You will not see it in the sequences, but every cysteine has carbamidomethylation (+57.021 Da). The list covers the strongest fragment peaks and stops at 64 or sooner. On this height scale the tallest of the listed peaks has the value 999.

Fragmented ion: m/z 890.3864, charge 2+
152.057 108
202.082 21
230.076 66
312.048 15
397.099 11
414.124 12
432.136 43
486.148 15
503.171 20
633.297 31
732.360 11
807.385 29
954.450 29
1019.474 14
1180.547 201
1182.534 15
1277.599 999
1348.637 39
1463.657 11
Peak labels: y7 = 807.39 | y8 +F = 954.45 | y10 +PE = 1180.55 | y11 +P = 1277.60 | y12 +A = 1348.64 | y13 +D = 1463.66 | b2 +ND = 230.08 | b4 +SD = 432.14 | b5 +A = 503.17 | b4-H2O = 414.12 | b5-NH3 = 486.15 | a2 = 202.08
Peptide: NDSDAPPEFEESVTSR (very likely, 90%)
Mods: none; Elemental formula: C73H110N20O32; Calculated monoisotopic mass: 1778.7595 Da; Mass error: -0.7 ppm; Explained intensity: 88%; Bond coverage: 7 of 15; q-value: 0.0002; Protein match: Protein let-418 (let-418, G5EBZ4); Position in protein: 450-465; Taxon: Caenorhabditis elegans; Order not fixed by the main ion series: N1-D2, P7-E8, E10-R16

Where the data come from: Sample origin: Caenorhabditis elegans. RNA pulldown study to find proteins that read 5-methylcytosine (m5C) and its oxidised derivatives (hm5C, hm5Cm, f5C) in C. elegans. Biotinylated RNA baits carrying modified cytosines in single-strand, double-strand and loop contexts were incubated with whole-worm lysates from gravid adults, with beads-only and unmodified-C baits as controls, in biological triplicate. Recorded for this sample: material: whole worm lysate, RNA bait pulldown; time: gravid adult; medium: NGM plates with E. coli HB101. Protein digestion was performed with trypsin. The mass spectrometer was Q Exactive. The software merged each recognised isotope cluster into one peak at charge 1.